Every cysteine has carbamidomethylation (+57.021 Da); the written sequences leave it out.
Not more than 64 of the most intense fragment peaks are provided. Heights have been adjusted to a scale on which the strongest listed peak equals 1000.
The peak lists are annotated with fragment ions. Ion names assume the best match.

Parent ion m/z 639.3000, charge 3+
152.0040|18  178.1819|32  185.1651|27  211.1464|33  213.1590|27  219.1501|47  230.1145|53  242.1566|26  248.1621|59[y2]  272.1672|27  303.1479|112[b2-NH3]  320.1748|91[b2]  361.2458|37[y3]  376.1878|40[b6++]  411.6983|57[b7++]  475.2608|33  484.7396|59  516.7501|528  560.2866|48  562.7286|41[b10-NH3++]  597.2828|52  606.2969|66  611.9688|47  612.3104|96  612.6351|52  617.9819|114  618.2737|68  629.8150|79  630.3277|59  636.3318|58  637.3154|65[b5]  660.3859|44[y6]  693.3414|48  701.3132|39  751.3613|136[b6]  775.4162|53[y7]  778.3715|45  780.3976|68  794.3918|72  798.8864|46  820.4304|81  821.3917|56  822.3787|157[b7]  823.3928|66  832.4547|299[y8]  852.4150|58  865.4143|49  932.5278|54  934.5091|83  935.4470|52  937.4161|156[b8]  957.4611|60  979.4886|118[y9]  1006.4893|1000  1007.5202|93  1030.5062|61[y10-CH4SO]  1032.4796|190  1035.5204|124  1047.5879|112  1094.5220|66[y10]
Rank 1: YRPGYNADM(ox)GDEGLLTK
Reliability: 99%
Other possibilities: none found
Theoretical neutral mass: 1914.8782 Da; Protein: NADH dehydrogenase [ubiquinone] 1 alpha subcomplex subunit 10, mitochondrial (ND-42, P91929); Organism: Drosophila melanogaster; Neutral mass: 1914.878 Da

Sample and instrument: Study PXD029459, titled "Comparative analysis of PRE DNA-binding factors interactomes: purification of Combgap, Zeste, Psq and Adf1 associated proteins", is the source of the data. Biological source: Drosophila melanogaster. S2 nuclear extract immunoprecipitated with antibody-coupled protein A Sepharose, SDS elution, TCA precipitation, SDC reduction/alkylation, trypsin digestion, SDB-RPS StageTip cleanup; nanoLC C18 reverse phase, Orbitrap Fusion Lumos, DDA with HCD. Sample details: strain: S2 cells; material: nuclear extract; extract: immunoprecipitation eluate. Digestion enzyme: trypsin. Instrument = Orbitrap Fusion Lumos.